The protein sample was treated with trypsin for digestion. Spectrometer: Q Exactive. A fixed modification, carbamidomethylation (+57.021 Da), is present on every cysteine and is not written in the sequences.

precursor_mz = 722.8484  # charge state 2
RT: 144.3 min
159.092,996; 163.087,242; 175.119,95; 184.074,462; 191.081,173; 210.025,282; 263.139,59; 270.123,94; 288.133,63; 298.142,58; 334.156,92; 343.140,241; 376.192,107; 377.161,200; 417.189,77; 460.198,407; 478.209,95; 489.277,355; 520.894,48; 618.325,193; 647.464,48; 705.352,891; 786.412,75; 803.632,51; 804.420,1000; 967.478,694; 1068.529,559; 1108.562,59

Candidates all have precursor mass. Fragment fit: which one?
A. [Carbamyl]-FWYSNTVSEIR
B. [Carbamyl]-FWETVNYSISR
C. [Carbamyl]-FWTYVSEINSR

(C)

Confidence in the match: probable, 90%
Interpreted peaks: 159.092 is Imm-W, 163.087 is a1, 175.119 is y1, 191.081 is b1, 263.139 is int. YV, 270.123 is int. WT-H2O, 288.133 is int. WT, 376.192 is y3, 377.161 is b2, 460.198 is b3-H2O, 478.209 is b3, 489.277 is y4, 618.325 is y5, 705.352 is y6, 786.412 is y7-H2O, 804.420 is y7, 967.478 is y8, 1068.529 is y9